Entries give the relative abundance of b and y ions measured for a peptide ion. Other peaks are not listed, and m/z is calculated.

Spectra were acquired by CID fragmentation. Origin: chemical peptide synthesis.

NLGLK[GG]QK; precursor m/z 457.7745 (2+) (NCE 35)
147.113=1.0 y1
228.134=26.0 b2
275.171=4.0 y2
285.156=15.0 b3
344.211=3.0 y5(2+)
398.240=9.0 b4
400.753=28.0 y6(2+)
517.309=27.0 y3
630.393=10.0 y4
640.378=4.0 b5
687.415=100.0 y5
768.436=4.0 b6

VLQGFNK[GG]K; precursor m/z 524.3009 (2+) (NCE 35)
213.160=22.0 b2
325.685=1.0 y4(2+)
341.218=21.0 b3
354.195=8.0 y5(2+)
389.251=6.0 y2
398.240=5.0 b4
418.225=84.0 y6(2+)
451.248=3.0 b7(2+)
474.767=34.0 y7(2+)
503.294=21.0 y3
545.308=5.0 b5
650.362=16.0 y4
659.351=2.0 b6
707.383=100.0 y5
835.442=57.0 y6
901.489=8.0 b7
948.526=1.0 y7

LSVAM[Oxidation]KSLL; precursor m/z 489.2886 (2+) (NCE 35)
201.123=28.6 b2
245.186=14.3 y2
300.192=6.5 b3
323.683=1.3 b6(2+)
332.218=2.6 y3
339.696=2.6 y6(2+)
367.199=7.8 b7(2+)
371.229=10.4 b4
389.231=75.3 y7(2+)
423.741=80.5 b8(2+)
432.747=14.3 y8(2+)
460.313=23.4 y4
518.264=19.5 b5
607.348=39.0 y5
646.359=15.6 b6
678.385=100.0 y6
733.391=40.3 b7
777.454=74.0 y7
846.475=89.6 b8
864.486=18.2 y8

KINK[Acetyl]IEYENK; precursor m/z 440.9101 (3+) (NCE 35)
147.113=2.0 y1
242.186=3.0 b2
261.156=8.0 y2
263.671=13.0 b4(2+)
277.134=16.0 y4(2+)
320.213=59.0 b5(2+)
341.656=15.0 y5(2+)
356.229=4.0 b3
384.734=99.0 b6(2+)
390.198=15.0 y3
398.198=8.0 y6(2+)
466.266=10.0 b7(2+)
483.251=4.0 y7(2+)
526.335=74.0 b4
530.787=3.0 b8(2+)
540.272=6.0 y8(2+)
553.262=100.0 y4
587.809=3.0 b9(2+)
596.814=2.0 y9(2+)
639.419=32.0 b5
682.304=100.0 y5
768.461=11.0 b6
795.388=2.0 y6

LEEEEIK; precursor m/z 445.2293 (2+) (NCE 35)
147.113=2.0 y1
243.134=36.0 b2
260.197=10.0 y2
372.177=4.0 b3
388.687=2.0 y6(2+)
389.239=2.0 y3
501.219=2.0 b4
518.282=7.0 y4
630.262=7.0 b5
647.325=100.0 y5
743.346=3.0 b6
776.367=17.0 y6

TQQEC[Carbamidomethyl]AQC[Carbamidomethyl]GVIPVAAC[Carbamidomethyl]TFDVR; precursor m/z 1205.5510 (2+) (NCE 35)
637.330=2.0 y5
797.361=5.0 y6
846.341=2.0 b7
868.398=8.0 y7
939.435=16.0 y8
1006.372=2.0 b8
1063.393=1.0 b9
1090.998=3.0 y19(2+)
1135.556=100.0 y10
1162.462=14.0 b10
1248.641=20.0 y11
1275.546=36.0 b11
1347.709=1.0 y12
1404.730=6.0 y13
1471.667=10.0 b13
1542.704=4.0 b14
1564.761=6.0 y14
1613.741=4.0 b15
1692.820=3.0 y15
1763.857=2.0 y16
1773.772=2.0 b16

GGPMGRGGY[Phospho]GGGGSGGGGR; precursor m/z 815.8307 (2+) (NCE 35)
343.143=4.0 b4
346.183=3.0 y4
400.165=4.0 b5
403.205=20.0 y5
457.173=8.0 b9(2+)
490.237=18.0 y6
509.691=2.0 y12(2+)
514.194=6.0 b11(2+)
547.258=8.0 y7
556.266=74.0 b6
571.216=8.0 b13(2+)
604.280=20.0 y8
613.287=13.0 b7
614.732=4.0 b14(2+)
616.252=19.0 y14(2+)
643.243=7.0 b15(2+)
644.763=43.0 y15(2+)
661.301=9.0 y9
670.309=13.0 b8
671.753=4.0 b16(2+)
700.264=18.0 b17(2+)
710.283=37.0 y16(2+)
718.323=36.0 y10
728.775=17.0 b18(2+)
758.809=100.0 y17(2+)
787.320=25.0 y18(2+)
913.339=22.0 b9
961.352=10.0 y11
970.360=10.0 b10
1018.374=24.0 y12
1027.382=14.0 b11
1075.395=89.0 y13
1084.403=14.0 b12
1141.424=17.0 b13
1228.457=5.0 b14
1285.478=6.0 b15
1288.518=12.0 y15
1342.499=28.0 b16
1456.542=14.0 b18

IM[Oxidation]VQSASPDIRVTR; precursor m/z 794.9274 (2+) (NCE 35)
261.127=1.0 b2
276.167=1.0 y2
375.235=4.0 y3
428.754=1.0 y7(2+)
472.270=2.0 y8(2+)
488.254=10.0 b4
507.788=1.0 y9(2+)
531.336=4.0 y4
551.304=2.0 y10(2+)
575.286=2.0 b5
615.333=1.0 y11(2+)
644.420=100.0 y5
646.323=9.0 b6
657.348=2.0 b12(2+)
664.868=6.0 y12(2+)
707.872=2.0 b13(2+)
733.355=10.0 b7
738.385=1.0 y13(2+)
759.447=5.0 y6
856.500=4.0 y7
943.532=5.0 y8
945.435=19.0 b9
1014.569=3.0 y9
1058.519=2.0 b10
1101.601=3.0 y10
1214.620=4.0 b11
1229.660=1.0 y11
1414.736=6.0 b13

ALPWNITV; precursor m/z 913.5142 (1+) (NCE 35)
468.261=1.0 b4
582.303=9.0 b5
695.388=64.0 b6
729.393=100.0 y6
796.435=24.0 b7

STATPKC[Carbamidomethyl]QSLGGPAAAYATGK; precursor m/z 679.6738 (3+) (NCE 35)
204.134=2.0 y2
260.124=2.0 b3
305.182=8.0 y3
341.182=1.0 y7(2+)
361.172=17.0 b4
376.219=8.0 y4
425.227=79.0 y9(2+)
437.708=3.0 b8(2+)
453.738=32.0 y10(2+)
481.224=12.0 b9(2+)
482.248=22.0 y11(2+)
537.766=31.0 b10(2+)
538.790=8.0 y12(2+)
539.282=30.0 y5
566.277=24.0 b11(2+)
582.306=4.0 y13(2+)
586.320=39.0 b6
594.788=50.0 b12(2+)
610.320=35.0 y6
643.314=4.0 b13(2+)
646.336=4.0 y14(2+)
714.351=27.0 b15(2+)
746.350=2.0 b7
749.870=18.0 b16(2+)
752.394=9.0 y8
831.401=10.0 b17(2+)
838.925=31.0 y17(2+)
849.446=59.0 y9
866.920=16.0 b18(2+)
874.409=5.0 b8
889.449=12.0 y18(2+)
906.468=35.0 y10
917.444=12.0 b19(2+)
924.967=14.0 y19(2+)
945.954=4.0 b20(2+)
961.441=11.0 b9
963.489=100.0 y11
1074.525=10.0 b10
1076.573=7.0 y12
1131.546=12.0 b11
1163.605=1.0 y13
1188.568=20.0 b12

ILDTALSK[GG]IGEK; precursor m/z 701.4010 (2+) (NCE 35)
227.175=7.0 b2
276.155=5.0 y2
333.177=55.0 y3
342.202=19.0 b3
388.219=2.0 y6(2+)
443.250=12.0 b4
444.761=3.0 y7(2+)
446.261=46.0 y4
478.774=3.0 b8(2+)
480.280=5.0 y8(2+)
514.287=44.0 b5
530.803=35.0 y9(2+)
535.316=6.0 b9(2+)
563.827=5.0 b10(2+)
588.317=60.0 y10(2+)
627.371=33.0 b6
628.348=11.0 b11(2+)
644.859=74.0 y11(2+)
688.399=44.0 y5
714.403=9.0 b7
775.431=96.0 y6
888.515=100.0 y7
956.541=19.0 b8
959.552=37.0 y8
1060.600=28.0 y9
1069.625=40.0 b9
1126.647=11.0 b10
1175.627=42.0 y10
1255.689=26.0 b11
1288.711=2.0 y11

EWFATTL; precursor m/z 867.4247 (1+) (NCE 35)
316.129=6.3 b2
334.197=5.1 y3
405.234=6.3 y4
463.198=15.2 b3
534.235=26.6 b4
552.303=32.9 y5
635.282=68.4 b5
736.330=100.0 b6
738.382=2.5 y6